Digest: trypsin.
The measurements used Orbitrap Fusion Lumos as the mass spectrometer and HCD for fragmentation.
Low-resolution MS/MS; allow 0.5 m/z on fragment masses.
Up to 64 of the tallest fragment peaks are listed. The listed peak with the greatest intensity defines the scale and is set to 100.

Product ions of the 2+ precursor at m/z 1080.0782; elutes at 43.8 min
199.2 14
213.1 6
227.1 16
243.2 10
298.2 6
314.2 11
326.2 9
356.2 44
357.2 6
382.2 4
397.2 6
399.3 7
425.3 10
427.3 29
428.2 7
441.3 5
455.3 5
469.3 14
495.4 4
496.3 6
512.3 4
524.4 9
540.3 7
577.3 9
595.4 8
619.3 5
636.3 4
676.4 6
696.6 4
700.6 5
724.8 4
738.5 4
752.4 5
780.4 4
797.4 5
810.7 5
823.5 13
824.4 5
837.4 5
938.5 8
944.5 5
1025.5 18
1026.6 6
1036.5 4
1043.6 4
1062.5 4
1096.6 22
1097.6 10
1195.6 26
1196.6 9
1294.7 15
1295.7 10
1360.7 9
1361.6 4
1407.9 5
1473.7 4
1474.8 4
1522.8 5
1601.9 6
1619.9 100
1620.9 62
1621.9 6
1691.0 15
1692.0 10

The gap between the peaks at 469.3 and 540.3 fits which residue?
The spacing comes out at 71.0. That corresponds to alanine (A), residue mass 71.0.

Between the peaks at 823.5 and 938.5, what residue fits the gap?
The spacing comes out at 115.0. That corresponds to aspartate (D), residue mass 115.0.

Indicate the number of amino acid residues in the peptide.
The peptide is 20 residues long.

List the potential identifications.
1. IIELAPDIVVASDFVSDDIK	99%

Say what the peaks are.
m/z 577.3: y5
m/z 676.4: y6
m/z 823.5: y7
m/z 938.5: y8
m/z 1025.5: y9
m/z 1096.6: y10
m/z 1195.6: y11
m/z 1294.7: y12
m/z 1407.9: y13
m/z 1522.8: y14
m/z 1619.9: y15
m/z 810.7: y15(2+)
m/z 1691.0: y16
m/z 227.1: b2
m/z 356.2: b3
m/z 469.3: b4
m/z 540.3: b5
m/z 752.4: b7
m/z 243.2: y2-NH3
m/z 1601.9: y15-H2O
m/z 619.3: b6-H2O
m/z 199.2: a2
m/z 441.3: a4
m/z 512.3: a5
m/z 824.4: y7+i
m/z 1026.6: y9+i
m/z 1097.6: y10+i
m/z 1196.6: y11+i
m/z 1295.7: y12+i
m/z 1620.9: y15+i
m/z 1692.0: y16+i

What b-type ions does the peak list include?
b2, b3, b4, b5 and b7.